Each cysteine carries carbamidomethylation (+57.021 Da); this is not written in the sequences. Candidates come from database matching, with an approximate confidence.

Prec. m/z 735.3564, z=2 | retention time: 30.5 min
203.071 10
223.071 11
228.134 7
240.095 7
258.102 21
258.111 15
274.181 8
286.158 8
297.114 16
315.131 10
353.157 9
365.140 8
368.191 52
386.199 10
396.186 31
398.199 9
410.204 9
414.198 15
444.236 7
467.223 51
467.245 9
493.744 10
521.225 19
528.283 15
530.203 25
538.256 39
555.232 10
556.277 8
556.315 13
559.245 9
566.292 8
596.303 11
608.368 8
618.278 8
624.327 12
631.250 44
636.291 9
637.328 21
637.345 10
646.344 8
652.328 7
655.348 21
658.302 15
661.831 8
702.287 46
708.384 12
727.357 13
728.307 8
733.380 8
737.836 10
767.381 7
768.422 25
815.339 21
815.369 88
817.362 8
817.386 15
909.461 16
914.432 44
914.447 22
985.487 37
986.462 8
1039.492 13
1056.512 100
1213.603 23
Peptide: EQGVAAVIATHNME (prob. 0.99)
Mods: none
Monoisotopic mass: 1468.6980 Da
Precursor error: +0.1 ppm
Cleavages seen: 11 of 13
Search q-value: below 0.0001
Taxon: Caulobacter vibrioides
Measured neutral mass: 1468.698 Da
Termini: one end was not made by the enzyme
Fragment ions: 228.134 = int. GVA; 240.095 = b2-H2O; 258.111 = b2; 297.114 = b3-H2O; 315.131 = b3; 353.157 = int. THN; 396.186 = b4-H2O; 414.198 = b4; 467.223 = b5-H2O; 530.203 = y4; 538.256 = b6-H2O; 556.277 = b6; 596.303 = b12^2; 631.250 = y5; 637.328 = b7-H2O; 655.348 = b7; 661.831 = b13^2; 702.287 = y6; 768.422 = b8; 815.369 = y7; 914.447 = y8; 985.487 = y9; 1039.492 = y10-NH3; 1056.512 = y10

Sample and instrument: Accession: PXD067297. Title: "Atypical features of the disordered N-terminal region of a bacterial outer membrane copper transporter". The sample under study is from Caulobacter vibrioides NA1000. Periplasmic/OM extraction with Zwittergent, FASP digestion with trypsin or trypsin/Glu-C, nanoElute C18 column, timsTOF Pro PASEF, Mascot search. Sample details: strain: NA1000; medium: PYE. Proteolytic enzyme: trypsin. Mass spectrometer used: timsTOF Pro.